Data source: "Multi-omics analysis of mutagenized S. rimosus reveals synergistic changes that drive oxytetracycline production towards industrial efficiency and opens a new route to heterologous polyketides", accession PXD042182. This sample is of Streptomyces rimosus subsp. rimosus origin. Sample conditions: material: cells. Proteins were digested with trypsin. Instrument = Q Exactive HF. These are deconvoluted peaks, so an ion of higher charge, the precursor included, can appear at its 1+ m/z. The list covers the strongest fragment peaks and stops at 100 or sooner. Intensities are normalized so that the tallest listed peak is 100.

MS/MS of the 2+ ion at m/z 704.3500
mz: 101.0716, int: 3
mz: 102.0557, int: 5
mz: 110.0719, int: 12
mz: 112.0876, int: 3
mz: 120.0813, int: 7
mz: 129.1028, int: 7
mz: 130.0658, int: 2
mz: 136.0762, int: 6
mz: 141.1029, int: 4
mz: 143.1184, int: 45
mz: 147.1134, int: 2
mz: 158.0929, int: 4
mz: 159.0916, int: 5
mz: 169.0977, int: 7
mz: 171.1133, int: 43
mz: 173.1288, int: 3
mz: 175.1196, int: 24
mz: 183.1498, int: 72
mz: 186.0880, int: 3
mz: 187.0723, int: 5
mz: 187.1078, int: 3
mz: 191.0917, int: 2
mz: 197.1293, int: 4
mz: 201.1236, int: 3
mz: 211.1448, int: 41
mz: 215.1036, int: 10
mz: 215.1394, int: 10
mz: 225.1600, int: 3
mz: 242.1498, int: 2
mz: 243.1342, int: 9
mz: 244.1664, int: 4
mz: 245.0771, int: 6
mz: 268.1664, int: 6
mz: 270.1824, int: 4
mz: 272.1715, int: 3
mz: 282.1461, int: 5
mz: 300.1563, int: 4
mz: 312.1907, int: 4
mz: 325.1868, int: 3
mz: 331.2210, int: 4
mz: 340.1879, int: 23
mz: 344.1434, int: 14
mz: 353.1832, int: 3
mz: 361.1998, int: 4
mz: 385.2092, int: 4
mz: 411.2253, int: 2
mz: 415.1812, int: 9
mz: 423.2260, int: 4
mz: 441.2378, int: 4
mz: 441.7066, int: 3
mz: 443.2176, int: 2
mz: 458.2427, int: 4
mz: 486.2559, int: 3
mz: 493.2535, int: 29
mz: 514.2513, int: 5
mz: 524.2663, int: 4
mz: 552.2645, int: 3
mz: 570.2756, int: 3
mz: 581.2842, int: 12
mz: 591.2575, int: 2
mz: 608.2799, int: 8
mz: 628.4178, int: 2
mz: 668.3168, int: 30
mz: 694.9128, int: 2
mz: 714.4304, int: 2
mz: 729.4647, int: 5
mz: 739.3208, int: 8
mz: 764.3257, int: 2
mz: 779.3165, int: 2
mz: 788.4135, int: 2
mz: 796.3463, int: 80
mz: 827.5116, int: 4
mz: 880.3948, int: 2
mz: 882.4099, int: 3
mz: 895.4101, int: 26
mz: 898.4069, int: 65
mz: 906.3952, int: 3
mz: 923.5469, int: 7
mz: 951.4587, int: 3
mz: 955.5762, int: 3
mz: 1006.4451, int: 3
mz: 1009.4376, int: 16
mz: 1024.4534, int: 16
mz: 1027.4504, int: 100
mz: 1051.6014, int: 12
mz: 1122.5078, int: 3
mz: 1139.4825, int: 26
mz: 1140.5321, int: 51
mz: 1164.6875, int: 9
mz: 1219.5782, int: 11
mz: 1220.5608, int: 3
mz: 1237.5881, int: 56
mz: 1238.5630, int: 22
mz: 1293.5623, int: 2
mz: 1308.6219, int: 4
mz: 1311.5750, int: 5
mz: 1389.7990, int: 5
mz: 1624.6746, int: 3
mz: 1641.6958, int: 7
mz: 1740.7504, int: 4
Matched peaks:
imm E 102.0557
imm R-17 112.0876
imm Y 136.0762
int. AP-28 141.1029
a_2 143.1184
y_1-17 158.0929
imm W 159.0916
int. AP 169.0977
b_2 171.1133
y_1 175.1196
int. PL-28 183.1498
int. PL 211.1448
int. LE-28 215.1394
int. LE 243.1342
b_3 268.1664
int. PLE 340.1879
y_2 361.1998
int. APLE 411.2253
int. PLET 441.2378
y_3 524.2663
int. PLETE 570.2756
y_4 581.2842
y_5 668.3168
y_7-18 880.3948
y_7 898.4069
y_8-18 1009.4376
y_8 1027.4504
y_9 1140.5321
y_10-18 1219.5782
y_10-17 1220.5608
y_10 1237.5881
y_11 1308.6219
Possible sequences:
  VAPLETESGYWR | 99%
Chemical formula: C64H94N16O20
Share of listed intensity explained: 59%
Bonds covered: 10 of 11
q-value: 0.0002
Residues the ladder does not order: T6-E7